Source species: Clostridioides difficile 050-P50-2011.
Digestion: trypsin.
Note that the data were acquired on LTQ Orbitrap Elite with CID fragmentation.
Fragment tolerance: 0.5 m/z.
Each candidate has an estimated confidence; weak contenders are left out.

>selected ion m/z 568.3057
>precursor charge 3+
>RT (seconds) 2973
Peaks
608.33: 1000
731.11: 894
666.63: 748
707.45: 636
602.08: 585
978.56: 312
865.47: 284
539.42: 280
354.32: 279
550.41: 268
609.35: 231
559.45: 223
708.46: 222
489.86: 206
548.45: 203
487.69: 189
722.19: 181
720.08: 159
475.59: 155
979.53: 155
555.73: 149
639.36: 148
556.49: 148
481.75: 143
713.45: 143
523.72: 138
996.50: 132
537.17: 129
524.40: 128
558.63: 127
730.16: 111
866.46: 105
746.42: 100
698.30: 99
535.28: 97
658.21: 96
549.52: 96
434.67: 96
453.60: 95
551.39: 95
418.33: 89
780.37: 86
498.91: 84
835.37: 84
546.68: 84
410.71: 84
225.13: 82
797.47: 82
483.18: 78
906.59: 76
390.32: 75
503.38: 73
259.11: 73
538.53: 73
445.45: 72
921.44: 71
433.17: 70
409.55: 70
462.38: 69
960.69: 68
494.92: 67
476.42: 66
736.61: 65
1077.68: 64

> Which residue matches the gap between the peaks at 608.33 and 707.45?
gap=99.12; residue=valine (V); residue mass=99.07

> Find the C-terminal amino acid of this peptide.
Lysine, written K.

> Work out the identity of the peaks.
mz,ion
445.45,y4
608.33,y5
707.45,y6
410.71,y7^2
475.59,y8^2
523.72,y9^2
602.08,y10^2
666.63,y11^2
731.11,y12^2
996.50,b8
498.91,b8^2
548.45,b9^2
225.13,b2-H2O
483.18,b4-H2O
639.36,b5-H2O
433.17,b7-H2O^2
978.56,b8-H2O
489.86,b8-H2O^2
1077.68,b9-H2O
539.42,b9-H2O^2
713.45,b12-H2O^2
354.32,y6^2 or b3-H2O
609.35,y5 M+1
708.46,y6 M+1
979.53,b8-H2O M+1

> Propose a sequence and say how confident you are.
EIEERPEIVYQGIK
Confidence: confident, 99%

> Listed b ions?
b8 and b9.

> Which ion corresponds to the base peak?
The peak at m/z 608.33 is y5: the last 5 residues (YQGIK), charge 1+.

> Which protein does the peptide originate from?
Electron transfer protein (prdC, A0AAX3H034), residues 128 to 141.

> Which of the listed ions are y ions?
y4, y5, y6, y7, y8, y9, y10, y11 and y12.